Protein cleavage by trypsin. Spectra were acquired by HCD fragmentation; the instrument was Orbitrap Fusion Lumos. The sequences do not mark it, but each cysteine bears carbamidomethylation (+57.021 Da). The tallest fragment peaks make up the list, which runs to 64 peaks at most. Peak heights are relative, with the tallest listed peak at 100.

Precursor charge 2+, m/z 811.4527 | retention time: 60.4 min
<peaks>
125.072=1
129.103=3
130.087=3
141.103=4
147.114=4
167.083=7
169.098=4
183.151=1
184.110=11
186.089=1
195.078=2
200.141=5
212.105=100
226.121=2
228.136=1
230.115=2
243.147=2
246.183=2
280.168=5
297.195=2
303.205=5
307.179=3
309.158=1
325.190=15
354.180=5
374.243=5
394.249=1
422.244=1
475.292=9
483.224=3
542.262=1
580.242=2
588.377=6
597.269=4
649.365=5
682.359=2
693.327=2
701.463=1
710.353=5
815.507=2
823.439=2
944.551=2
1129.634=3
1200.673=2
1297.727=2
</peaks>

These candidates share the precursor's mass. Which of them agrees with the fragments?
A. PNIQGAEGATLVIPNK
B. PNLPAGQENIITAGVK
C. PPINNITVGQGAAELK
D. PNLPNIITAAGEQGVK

The answer is B. b and y ions that find a matching peak: 6 for A, 16 for B, 4 for C and 9 for D.

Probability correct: 99%
What each peak is:
- 212.105: b2
- 325.190: b3
- 184.110: a2
- 475.292: y5
- 588.377: y6
- 374.243: y4
- 200.141: int. NL-CO
- 303.205: y3
- 649.365: y13^2
- 354.180: int. PAGQ
- 141.103: int. PA-CO
- 147.114: y1
- 597.269: int. PAGQEN
- 169.098: int. PA
- 483.224: int. PAGQE
- 307.179: b3-H2O
- 1129.634: y11
- 130.087: y1-NH3
- 129.103: y1-H2O
- 1297.727: y13
- 226.121: int. PAG
- 1200.673: y12
- 815.507: y8
- 944.551: y9
- 195.078: b2-NH3
- 297.195: a3
- 230.115: int. TAG
- 246.183: y2
- 701.463: y7
- 394.249: a4
- 422.244: b4
- 228.136: int. NL
- 186.089: int. GQ